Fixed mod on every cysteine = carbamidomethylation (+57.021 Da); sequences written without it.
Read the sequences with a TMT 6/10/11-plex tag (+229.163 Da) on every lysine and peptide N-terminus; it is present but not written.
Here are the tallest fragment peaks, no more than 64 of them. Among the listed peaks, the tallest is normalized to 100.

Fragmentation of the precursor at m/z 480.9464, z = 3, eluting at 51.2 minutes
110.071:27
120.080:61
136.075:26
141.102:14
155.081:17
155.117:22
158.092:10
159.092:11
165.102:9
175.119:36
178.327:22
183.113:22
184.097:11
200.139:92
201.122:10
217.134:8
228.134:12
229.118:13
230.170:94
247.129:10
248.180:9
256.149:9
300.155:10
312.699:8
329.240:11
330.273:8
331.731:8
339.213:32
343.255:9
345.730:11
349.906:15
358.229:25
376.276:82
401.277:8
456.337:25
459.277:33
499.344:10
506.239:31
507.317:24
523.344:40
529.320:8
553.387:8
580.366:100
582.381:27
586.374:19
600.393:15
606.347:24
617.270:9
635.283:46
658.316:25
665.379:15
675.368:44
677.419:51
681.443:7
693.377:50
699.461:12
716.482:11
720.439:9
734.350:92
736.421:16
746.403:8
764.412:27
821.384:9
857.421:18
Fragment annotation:
m/z 376.276: y1 +K
m/z 523.344: y2 +F
m/z 580.366: y3 +G
m/z 677.419: y4 +P
m/z 339.213: y4(2+)
m/z 358.229: b1 +Q
m/z 459.277: b2 +T
m/z 606.347: b3 +F
m/z 693.377: b4 +S
m/z 764.412: b5 +A
m/z 675.368: b4-H2O
m/z 746.403: b5-H2O
m/z 665.379: a4
m/z 736.421: a5
m/z 120.080: Imm-F
m/z 230.170: intact tag
Peptide: QTFSAPGFK, probability 99%
Modified residues: only the fixed ones
Molecular formula: C62[13C]8H107N13[15N]2O17
Monoisotopic mass: 1439.8178 Da
Matched intensity: 44%
Backbone bonds with an ion: 8 of 8
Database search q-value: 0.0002
Source protein: Autophagy-related protein 16-1 (ATG16L1, Q676U5)
Protein positions: 524-532
Precursor neutral mass: 1439.817 Da
Stretches of unproven order: none

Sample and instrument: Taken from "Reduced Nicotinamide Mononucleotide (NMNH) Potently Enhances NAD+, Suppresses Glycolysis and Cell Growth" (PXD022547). organism=Homo sapiens. Conditions of this sample: material: cultured cells. Cleavage enzyme: trypsin. Acquisition details: instrument Orbitrap Fusion Lumos, fragmentation HCD.